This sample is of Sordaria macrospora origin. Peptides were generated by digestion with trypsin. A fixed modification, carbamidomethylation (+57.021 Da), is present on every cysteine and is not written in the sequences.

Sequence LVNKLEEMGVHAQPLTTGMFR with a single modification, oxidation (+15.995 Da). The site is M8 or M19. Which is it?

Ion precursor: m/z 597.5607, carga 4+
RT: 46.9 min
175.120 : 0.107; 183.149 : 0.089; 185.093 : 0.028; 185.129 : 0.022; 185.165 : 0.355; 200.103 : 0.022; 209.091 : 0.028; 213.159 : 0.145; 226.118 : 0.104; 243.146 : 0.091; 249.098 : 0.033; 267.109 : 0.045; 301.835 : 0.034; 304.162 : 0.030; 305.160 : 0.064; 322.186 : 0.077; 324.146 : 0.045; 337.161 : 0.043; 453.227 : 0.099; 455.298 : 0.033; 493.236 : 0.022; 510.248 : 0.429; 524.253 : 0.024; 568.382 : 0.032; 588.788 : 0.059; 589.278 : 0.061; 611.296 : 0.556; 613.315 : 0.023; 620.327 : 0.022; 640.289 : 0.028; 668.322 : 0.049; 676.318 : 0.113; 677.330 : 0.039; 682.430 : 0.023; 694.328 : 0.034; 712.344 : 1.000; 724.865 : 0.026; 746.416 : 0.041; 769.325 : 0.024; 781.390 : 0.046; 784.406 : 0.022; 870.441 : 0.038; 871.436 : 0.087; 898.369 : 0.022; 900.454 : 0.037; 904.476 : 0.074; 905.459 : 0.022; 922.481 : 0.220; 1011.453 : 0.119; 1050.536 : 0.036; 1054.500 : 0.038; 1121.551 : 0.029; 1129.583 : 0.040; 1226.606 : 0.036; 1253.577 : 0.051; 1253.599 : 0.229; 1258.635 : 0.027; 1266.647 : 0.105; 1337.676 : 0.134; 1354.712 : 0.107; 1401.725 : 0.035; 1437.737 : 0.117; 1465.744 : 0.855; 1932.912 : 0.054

Evidence: y5 at 611.296, y6 at 712.344 and b13 at 1465.744. Fits M8. Does not fit M19. It sits on M8: LVNKLEEM[+15.9949]GVHAQPLTTGMFR.

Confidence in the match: high
Fragment matches: 175.120 (y1) | 185.165 (a2) | 200.103 (int AQ) | 213.159 (b2) | 226.118 (int QP) | 243.146 (int NK) | 305.160 (y2-NH3) | 322.186 (y2) | 337.161 (int HAQ) | 453.227 (y3) | 455.298 (b4) | 510.248 (y4) | 568.382 (b5) | 611.296 (y5) | 694.328 (y6-H2O) | 712.344 (y6) | 724.865 (b13-NH3 2+) | 781.390 (y14 2+) | 904.476 (y8-H2O) | 905.459 (y8-NH3) | 922.481 (y8) | 1050.536 (y9) | 1129.583 (b10) | 1258.635 (y11) | 1266.647 (b11) | 1337.676 (b12) | 1465.744 (b13) | 1932.912 (y17)